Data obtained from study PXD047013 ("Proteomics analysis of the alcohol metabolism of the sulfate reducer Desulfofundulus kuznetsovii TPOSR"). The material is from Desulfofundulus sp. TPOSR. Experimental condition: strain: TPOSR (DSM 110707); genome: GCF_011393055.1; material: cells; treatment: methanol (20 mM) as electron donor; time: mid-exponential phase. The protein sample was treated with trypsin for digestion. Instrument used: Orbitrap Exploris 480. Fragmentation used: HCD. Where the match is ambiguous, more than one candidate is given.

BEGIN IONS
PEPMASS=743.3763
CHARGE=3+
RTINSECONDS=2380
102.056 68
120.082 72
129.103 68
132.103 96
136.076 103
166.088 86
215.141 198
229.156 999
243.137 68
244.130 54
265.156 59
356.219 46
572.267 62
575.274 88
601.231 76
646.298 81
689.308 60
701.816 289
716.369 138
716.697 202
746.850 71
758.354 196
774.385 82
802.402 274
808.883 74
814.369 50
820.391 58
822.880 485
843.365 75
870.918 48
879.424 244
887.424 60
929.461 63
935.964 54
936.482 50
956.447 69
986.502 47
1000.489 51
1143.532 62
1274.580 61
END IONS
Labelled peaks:
- y1 +L, 132.103
- y2 +P, 229.156
- b5, 575.274
- b7 +GG, 689.308
- b8 +L, 802.402
- b11 +PED, 1143.532
- b11^2+, 572.267
- b12 +M, 1274.580
- b13^2+ +Q, 701.816
- b14^2+ +L, 758.354
- b15^2+ +E, 822.880
- b16^2+ +L, 879.424
- b17^2+ +I, 935.964
- b18^2+ +E, 1000.489
- b15-NH3^2+, 814.369
- b16-NH3^2+, 870.918
- int LE-CO, 215.141
- int LE, 243.137
- int LEL, 356.219
- int PEDMQ, 601.231
- imm(E), 102.056
Hits:
#1 SHHNVGGLPEDMQLELIEPL, high
Mods: none
Mass error: +5.7 ppm
Share of listed intensity explained: 70%
Backbone bonds with an ion: 12 of 19
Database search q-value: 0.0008
Precursor neutral mass: 2227.107 Da
Cleavage: one end was not made by the enzyme
Residues the ladder does not order: S1-V5, P9-D11